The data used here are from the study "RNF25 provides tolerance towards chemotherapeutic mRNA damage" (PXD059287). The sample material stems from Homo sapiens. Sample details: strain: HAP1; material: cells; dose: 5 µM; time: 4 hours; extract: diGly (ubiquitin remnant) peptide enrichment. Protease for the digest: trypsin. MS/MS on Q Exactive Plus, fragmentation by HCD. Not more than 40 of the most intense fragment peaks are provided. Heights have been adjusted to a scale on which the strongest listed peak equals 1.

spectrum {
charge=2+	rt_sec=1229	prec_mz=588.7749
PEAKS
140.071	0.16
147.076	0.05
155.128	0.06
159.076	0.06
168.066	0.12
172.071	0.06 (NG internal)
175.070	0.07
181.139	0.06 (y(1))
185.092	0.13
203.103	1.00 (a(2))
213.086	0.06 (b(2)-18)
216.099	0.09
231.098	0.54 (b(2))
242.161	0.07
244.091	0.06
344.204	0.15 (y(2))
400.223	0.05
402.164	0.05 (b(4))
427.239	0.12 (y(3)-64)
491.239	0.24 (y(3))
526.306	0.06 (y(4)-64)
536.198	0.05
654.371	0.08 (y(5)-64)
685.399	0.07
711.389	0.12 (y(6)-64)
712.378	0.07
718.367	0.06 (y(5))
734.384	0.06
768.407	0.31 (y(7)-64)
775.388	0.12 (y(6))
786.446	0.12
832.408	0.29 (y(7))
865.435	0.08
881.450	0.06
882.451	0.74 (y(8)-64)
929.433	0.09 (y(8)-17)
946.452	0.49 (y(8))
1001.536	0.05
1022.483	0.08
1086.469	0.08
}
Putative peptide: TENGGQVM(ox)YR(+6) (prob. 0.99)
Modified residues: oxidation on M8 and a heavy SILAC label on R10; Formula: C41[13C]6H75N15O18S; Calculated mass: 1175.5337 Da; Mass error: +1.4 ppm; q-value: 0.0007; From protein: Upstream stimulatory factor 1 (USF1, P22415); Residues: 53-62; Observed mass: 1175.535 Da; Residues the ladder does not order: T1-E2, Q6-V7